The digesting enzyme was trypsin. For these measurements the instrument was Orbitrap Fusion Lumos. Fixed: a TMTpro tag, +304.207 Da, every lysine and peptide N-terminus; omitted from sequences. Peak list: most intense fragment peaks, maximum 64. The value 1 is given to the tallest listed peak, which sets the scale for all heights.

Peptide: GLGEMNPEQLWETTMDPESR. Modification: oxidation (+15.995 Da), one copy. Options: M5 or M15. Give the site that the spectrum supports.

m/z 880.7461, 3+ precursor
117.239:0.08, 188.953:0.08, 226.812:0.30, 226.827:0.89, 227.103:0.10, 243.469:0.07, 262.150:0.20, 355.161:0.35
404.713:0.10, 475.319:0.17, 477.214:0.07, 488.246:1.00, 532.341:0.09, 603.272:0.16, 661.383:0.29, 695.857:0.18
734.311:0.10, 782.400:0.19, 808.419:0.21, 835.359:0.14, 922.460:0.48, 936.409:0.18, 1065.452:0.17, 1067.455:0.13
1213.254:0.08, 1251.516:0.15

Putting the modification on M5 matches b5 at 808.419, b6 at 922.460 and y8 at 936.409; putting it on M15 does not. Answer: M5 (GLGEM(ox)NPEQLWETTMDPESR).

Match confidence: very strong
Fragment annotation:
227.103	int. PE
262.150	y2
355.161	int. PEQ
475.319	b2
488.246	y4
532.341	b3
603.272	y5
661.383	b4
734.311	y6
808.419	b5
835.359	y7
922.460	b6
936.409	y8
1065.452	y9